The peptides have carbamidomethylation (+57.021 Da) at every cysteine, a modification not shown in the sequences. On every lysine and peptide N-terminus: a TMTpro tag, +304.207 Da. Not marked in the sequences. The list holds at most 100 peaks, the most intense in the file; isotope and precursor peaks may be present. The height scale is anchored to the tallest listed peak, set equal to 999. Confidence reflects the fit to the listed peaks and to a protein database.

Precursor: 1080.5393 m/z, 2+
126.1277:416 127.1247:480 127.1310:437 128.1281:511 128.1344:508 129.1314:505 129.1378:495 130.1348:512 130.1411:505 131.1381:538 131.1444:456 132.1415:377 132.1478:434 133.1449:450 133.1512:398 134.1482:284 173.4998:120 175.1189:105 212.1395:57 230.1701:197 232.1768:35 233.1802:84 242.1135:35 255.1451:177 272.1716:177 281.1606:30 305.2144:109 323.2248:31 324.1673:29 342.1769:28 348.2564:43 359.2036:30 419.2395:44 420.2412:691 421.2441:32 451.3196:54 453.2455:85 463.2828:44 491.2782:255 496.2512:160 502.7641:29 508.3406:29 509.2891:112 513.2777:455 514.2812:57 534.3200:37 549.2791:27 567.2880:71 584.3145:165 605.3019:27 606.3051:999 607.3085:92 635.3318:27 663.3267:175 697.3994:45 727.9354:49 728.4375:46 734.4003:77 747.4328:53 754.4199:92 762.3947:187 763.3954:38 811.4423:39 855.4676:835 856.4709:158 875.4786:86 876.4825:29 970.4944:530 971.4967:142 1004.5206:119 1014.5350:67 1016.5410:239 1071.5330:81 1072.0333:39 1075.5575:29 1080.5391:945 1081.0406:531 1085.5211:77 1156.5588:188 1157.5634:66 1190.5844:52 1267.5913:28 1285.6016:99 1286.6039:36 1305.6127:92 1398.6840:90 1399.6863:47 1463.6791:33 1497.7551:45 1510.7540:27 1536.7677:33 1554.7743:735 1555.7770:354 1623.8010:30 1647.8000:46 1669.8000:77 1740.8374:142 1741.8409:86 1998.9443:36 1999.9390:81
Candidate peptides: {"DADGVLEADDTGIAPGSPR": "almost certain, 99%"}
Theoretical neutral mass: 2159.0667 Da
Mass error: -1.2 ppm
Cleavages seen: 17 of 18
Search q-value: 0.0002
Protein: Receptor-type tyrosine-protein phosphatase zeta (Ptprz1, Q62656)
Precursor neutral mass: 2159.064 Da
Residues whose order the peaks leave open: P15-G16
Assigned peaks: 126.1277 tag reporter | 127.1247 tag reporter | 127.1310 tag reporter | 128.1281 tag reporter | 128.1344 tag reporter | 129.1314 tag reporter | 129.1378 tag reporter | 130.1348 tag reporter | 130.1411 tag reporter | 131.1381 tag reporter | 131.1444 tag reporter | 132.1415 tag reporter | 132.1478 tag reporter | 133.1449 tag reporter | 133.1512 tag reporter | 134.1482 tag reporter | 175.1189 y1+ | 242.1135 internal PGS | 255.1451 y2-NH3+ | 272.1716 y2+ | 305.2144 cleaved tag | 342.1769 y3-NH3+ | 359.2036 y3+ | 420.2412 b1+ | 421.2441 b1+ 13C | 463.2828 a2+ | 491.2782 b2+ | 496.2512 y5-NH3+ | 513.2777 y5+ | 514.2812 y5+ 13C | 567.2880 y6-NH3+ | 584.3145 y6+ | 606.3051 b3+ | 607.3085 b3+ 13C | 635.3318 a4+ | 663.3267 b4+ | 697.3994 y7+ | 734.4003 a5+ | 754.4199 y8+ | 762.3947 b5+ | 763.3954 b5+ 13C | 855.4676 y9+ | 856.4709 y9+ 13C | 875.4786 b6+ | 876.4825 b6+ 13C | 970.4944 y10+ | 971.4967 y10+ 13C | 1004.5206 b7+ | 1071.5330 parent-H2O++ | 1072.0333 parent-H2O++ 13C | 1075.5575 b8+ | 1080.5391 parent++ | 1081.0406 parent++ 13C | 1085.5211 y11+ | 1156.5588 y12+ | 1157.5634 y12+ 13C | 1190.5844 b9+ | 1267.5913 y13-H2O+ | 1285.6016 y13+ | 1286.6039 y13+ 13C | 1305.6127 b10+ | 1398.6840 y14+ | 1399.6863 y14+ 13C | 1463.6791 b12+ | 1497.7551 y15+ | 1536.7677 y16-H2O+ | 1554.7743 y16+ | 1555.7770 y16+ 13C | 1647.8000 b14+ | 1669.8000 y17+ | 1740.8374 y18+ | 1741.8409 y18+ 13C

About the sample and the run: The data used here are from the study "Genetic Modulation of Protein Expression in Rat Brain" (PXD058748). Species of origin: Rattus norvegicus. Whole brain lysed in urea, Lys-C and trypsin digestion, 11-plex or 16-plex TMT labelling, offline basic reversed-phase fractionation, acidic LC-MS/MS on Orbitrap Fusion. The proteins had been digested by trypsin. Fragmentation: HCD; instrument: Orbitrap Fusion.